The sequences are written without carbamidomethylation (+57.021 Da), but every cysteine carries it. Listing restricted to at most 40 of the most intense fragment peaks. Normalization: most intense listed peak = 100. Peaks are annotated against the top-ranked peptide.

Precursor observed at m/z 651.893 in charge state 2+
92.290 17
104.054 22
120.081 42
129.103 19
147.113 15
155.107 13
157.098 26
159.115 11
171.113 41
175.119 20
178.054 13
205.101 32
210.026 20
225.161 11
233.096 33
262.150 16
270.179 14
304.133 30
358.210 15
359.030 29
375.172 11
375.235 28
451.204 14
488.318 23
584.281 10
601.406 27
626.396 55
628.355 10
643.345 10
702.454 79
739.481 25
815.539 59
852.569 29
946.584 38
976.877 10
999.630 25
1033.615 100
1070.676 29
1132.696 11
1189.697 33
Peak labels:
m/z 104.054: immonium M
m/z 129.103: int(GV-CO)
m/z 157.098: int(GV)
m/z 171.113: b2
m/z 175.119: y1
m/z 262.150: y2
m/z 270.179: b3
m/z 358.210: y3-NH3
m/z 375.172: int(GVSM)
m/z 375.235: y3
m/z 488.318: y4
m/z 601.406: y5
m/z 702.454: y6
m/z 815.539: y7
m/z 946.584: y8
m/z 1033.615: y9
m/z 1132.696: y10
m/z 1189.697: y11
Proposed peptide: IGVSMLTLILSR
How sure: confident, 99%
Chemical formula: C58H107N15O16S
Calculated mass: 1301.7741 Da
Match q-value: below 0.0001
Protein: mRNA decay factor PAT1 domain-containing protein (FUG_LOCUS511563, A0A2H3G135)
Looks chimeric with: TMAFLLPLLQR, 2+, precursor 651.88. Ions: b2 233.096, b3 304.133, b4 451.204, y5 626.396, y6 739.481, y7 852.569, y8 999.630, y9 1070.676

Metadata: Origin (species): Fusarium graminearum. Enzyme used for proteolysis: trypsin. MS used: Q Exactive.